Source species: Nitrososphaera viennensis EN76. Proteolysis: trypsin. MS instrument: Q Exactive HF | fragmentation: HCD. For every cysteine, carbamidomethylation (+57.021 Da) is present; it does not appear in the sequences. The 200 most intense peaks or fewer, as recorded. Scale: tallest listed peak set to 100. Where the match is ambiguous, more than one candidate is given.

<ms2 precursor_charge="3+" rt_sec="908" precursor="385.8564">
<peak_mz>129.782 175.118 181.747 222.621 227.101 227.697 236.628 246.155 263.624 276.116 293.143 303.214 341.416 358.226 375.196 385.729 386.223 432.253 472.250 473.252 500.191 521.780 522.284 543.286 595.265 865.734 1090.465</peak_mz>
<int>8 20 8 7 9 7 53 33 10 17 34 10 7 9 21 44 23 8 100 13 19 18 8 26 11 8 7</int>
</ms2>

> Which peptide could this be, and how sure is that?
#1 NM[Oxidation]HTIAPEAR (confidence 99%)

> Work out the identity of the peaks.
y4	472.25
y4++	236.63
y2	246.16
y5	543.29
y3	375.20
y1	175.12
b4	500.19
y4 13C	473.25
b5-H2O	595.27
int PE	227.10

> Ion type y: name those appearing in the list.
y1, y2, y3, y4 and y5.

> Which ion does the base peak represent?
It is y4 at m/z 472.250: the last 4 residues (PEAR), charge 1+.

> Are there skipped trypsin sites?
The peptide contains none.

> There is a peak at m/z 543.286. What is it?
At m/z 543.286 the ion is y5, which denotes the last 5 residues (APEAR), charge 1+.